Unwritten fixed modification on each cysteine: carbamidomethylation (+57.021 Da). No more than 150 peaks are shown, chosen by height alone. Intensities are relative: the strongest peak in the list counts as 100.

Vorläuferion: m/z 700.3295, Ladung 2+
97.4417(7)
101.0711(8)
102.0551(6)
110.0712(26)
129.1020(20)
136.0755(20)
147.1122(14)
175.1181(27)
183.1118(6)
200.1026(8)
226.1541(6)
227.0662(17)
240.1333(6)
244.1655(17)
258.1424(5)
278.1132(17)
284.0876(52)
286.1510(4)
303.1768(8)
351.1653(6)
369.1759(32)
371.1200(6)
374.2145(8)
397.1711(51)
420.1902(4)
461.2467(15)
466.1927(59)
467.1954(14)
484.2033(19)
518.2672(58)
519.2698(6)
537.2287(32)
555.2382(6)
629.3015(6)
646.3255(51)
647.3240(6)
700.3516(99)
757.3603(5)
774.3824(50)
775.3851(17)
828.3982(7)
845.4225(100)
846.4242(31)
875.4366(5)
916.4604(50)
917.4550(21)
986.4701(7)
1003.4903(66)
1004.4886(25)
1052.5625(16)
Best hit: EN(-nh3)GLSAAQQGSAQR - 70% / anything else - 30%
Neutral mass: 1398.644 Da
Fragment ions:
175.1181 y1
303.1768 y2
374.2145 y3
461.2467 y4
518.2672 y5
646.3255 y6
774.3824 y7
845.4225 y8
916.4604 y9
1003.4903 y10
227.0662 b2
284.0876 b3
397.1711 b4
484.2033 b5
555.2382 b6
286.1510 y2-17
629.3015 y6-17
757.3603 y7-17
828.3982 y8-17
986.4701 y10-17
466.1927 b5-18
537.2287 b6-18
102.0551 a1
369.1759 a4
200.1026 internal AQ
240.1333 internal GLS-18
258.1424 internal GLS
101.0711 Q immonium
467.1954 b5-18+i
519.2698 y5+i
647.3240 y6+i
775.3851 y7+i
846.4242 y8+i
1004.4886 y10+i

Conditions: The sample analysed here came from Mus musculus. Conditions of this sample: material: whole brain lysate immunoprecipitate; treatment: control IgG IP; extract: gel plug in-gel tryptic digest. The proteins had been digested by trypsin. Source instrument: Q Exactive Plus.